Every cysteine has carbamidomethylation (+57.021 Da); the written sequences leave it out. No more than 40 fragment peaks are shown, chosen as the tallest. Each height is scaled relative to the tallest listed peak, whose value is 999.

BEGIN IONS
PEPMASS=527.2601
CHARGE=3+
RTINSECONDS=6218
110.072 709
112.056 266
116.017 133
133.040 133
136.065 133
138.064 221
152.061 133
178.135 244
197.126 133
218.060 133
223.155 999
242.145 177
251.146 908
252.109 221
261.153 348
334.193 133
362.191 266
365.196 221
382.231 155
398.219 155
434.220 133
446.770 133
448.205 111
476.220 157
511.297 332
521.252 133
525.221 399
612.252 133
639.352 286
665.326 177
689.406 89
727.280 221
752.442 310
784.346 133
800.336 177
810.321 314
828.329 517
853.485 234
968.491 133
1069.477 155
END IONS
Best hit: HIGGCSDTLQLHNK, probability 99%
Formula: C65H106N22O22S; Theoretical neutral mass: 1578.7573 Da; Measured neutral mass: 1578.758 Da; Stretches of unproven order: H1-I2, N13-K14
Fragment annotation: y_2 +NK = 261.153 | y_3 +H = 398.219 | y_4 +L = 511.297 | y_5 +Q = 639.352 | y_6 +L = 752.442 | y_7 +T = 853.485 | y_12++ = 665.326 | b_2 +HI = 251.146 | b_4 +GG = 365.196 | b_5 +C = 525.221 | b_6 +S = 612.252 | b_7 +D = 727.280 | b_8 +T = 828.329 | b_10 +LQ = 1069.477 | b_8-H2O = 810.321 | a_2 = 223.155 | a_8 = 800.336 | prec-H2O+++ = 521.252 | internal GC = 218.060 | internal HN = 252.109 | imm(H) = 110.072

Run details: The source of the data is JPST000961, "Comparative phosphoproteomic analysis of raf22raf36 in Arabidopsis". The sample originates from Arabidopsis thaliana. For digestion, trypsin was used. Acquisition was done on TripleTOF 5600.